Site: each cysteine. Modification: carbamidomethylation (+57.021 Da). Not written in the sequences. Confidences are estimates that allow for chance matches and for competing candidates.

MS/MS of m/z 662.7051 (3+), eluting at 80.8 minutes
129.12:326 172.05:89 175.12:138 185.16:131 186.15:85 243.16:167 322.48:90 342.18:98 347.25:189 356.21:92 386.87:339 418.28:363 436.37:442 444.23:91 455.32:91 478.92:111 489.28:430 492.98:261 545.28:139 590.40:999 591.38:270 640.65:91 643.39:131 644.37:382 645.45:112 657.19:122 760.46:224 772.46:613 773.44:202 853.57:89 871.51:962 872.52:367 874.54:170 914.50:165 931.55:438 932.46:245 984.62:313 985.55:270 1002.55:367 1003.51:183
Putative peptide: KLSDTVQVIAGNVATAAATR
Confidence in the match: near certain, 99%
Elemental formula: C84H148N26O29
Precursor mass error: +1.5 ppm
Explained intensity: 83%
Backbone bonds with an ion: 14 of 19
Source protein: Inosine-5'-monophosphate dehydrogenase (guaB, A0A147J8P3)
Residues: 263-282
Measured neutral mass: 1985.093 Da
Residues whose order the peaks leave open: K1-D4, V13-A14, A18-T19
Peak labels:
175.12,y1
347.25,y3
386.87,b7^2
418.28,y4
436.37,b8^2
444.23,b4
489.28,y5
492.98,b9^2 or y11-18^2
545.28,b5
590.40,y6
591.38,y6 iso1
643.39,y7-18
644.37,b6
645.45,b6 iso1
760.46,y8
772.46,b7
773.44,b7 iso1
853.57,b8-18
871.51,b8
872.52,b8 iso1
874.54,y9
914.50,y10-17
931.55,y10
932.46,y10 iso1
984.62,b9
1002.55,y11
1003.51,y11 iso1

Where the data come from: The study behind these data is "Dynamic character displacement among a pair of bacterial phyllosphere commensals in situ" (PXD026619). Species listed for the study: Rhizobium sp. Leaf68 and Sphingomonas sp. Leaf257. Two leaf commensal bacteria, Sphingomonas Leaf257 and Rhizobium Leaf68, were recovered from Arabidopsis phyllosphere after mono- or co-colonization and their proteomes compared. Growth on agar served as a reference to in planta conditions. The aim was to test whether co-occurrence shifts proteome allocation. Proteins were digested with trypsin. MS2 spectra: HCD, acquired on Orbitrap Fusion. Low-resolution MS/MS; allow 0.5 m/z on fragment masses.